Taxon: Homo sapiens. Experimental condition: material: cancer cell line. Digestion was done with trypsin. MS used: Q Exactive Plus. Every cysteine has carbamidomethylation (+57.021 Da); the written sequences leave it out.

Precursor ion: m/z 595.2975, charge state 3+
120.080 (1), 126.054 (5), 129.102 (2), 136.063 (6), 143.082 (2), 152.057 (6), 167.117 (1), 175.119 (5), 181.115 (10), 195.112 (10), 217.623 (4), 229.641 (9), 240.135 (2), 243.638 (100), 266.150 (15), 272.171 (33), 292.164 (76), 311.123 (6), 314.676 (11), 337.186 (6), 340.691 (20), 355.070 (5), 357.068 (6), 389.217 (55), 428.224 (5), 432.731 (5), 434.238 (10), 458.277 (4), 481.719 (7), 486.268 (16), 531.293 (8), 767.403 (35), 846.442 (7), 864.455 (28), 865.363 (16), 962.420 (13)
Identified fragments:
| m/z | ion |
|---|---|
| 175.119 | y1 +R |
| 272.171 | y2 +P |
| 962.420 | y8 |
| 481.719 | y8^2 |
| 143.082 | b2 +AA |
| 240.135 | b3 +P |
| 337.186 | b4 +P |
| 434.238 | b5 +P |
| 531.293 | b6 +P |
| 428.224 | y4-98 |
| 767.403 | y7-98 |
| 864.455 | y8-98 |
| 432.731 | y8-98^2 |
| 266.150 | internal APP |
| 292.164 | internal PPP |
| 389.217 | internal PPPP |
| 486.268 | internal PPPPP |
Matches:
#1 AAPPPPPPPPPLESS[+79.9663]PR, probability 0.75
#2 AAPPPPPPPPPLES[+79.9663]SPR, probability 0.25
The fragments leave the site open.
Source protein: E3 ubiquitin-protein ligase UBR4 (UBR4, Q5T4S7)
Position in protein: 606-622
Neutral mass: 1782.871 Da